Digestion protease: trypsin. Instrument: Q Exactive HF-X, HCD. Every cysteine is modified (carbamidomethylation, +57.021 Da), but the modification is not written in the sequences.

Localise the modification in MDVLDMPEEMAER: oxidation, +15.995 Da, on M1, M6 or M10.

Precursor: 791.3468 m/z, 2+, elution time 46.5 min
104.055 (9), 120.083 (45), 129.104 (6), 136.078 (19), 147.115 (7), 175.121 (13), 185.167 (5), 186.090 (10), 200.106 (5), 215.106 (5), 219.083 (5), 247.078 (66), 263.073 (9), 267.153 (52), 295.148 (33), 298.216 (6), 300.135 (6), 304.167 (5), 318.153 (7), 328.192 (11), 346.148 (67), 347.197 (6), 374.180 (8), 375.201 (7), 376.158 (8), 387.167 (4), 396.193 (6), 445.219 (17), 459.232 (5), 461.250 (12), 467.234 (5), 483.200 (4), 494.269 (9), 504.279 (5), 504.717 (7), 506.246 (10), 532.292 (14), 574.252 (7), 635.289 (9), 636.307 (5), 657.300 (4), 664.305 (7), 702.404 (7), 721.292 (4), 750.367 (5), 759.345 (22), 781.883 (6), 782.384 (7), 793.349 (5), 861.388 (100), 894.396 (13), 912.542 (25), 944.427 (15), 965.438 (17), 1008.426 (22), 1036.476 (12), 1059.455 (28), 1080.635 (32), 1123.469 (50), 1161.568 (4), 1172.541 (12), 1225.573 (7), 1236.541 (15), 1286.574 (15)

M6 is the modified position, so the peptide reads MDVLDM[Oxidation]PEEMAER. ion(s): y4 at 506.246, y5 at 635.289 and y7 at 861.388 | fits: M6 | does not fit: M10. ion(s): b2 at 247.078, b3 at 346.148 and y8 at 1008.426 | fits: M6 | does not fit: M1.

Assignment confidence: 99%
Matched peaks:
175.121	y1
304.167	y2
375.201	y3
506.246	y4
635.289	y5
861.388	y7
1008.426	y8
504.717	y8^2
1236.541	y10
247.078	b2
346.148	b3
459.232	b4
944.427	y8-CH4SO
1059.455	y9-CH4SO
1172.541	y10-CH4SO
657.300	b6-CH4SO
219.083	a2
318.153	a3
759.345	prec-CH4SO^2
328.192	internal DVL
376.158	internal LDM[Oxidation]
104.055	M immonium
Likely co-fragmented peptide: ANNSNPAPIGIAWQK (2+, m/z 790.92): y1 147.115, b2 186.090, b3 300.135, b4 387.167, y4 532.292, y6 702.404, y8 912.542, y10 1080.635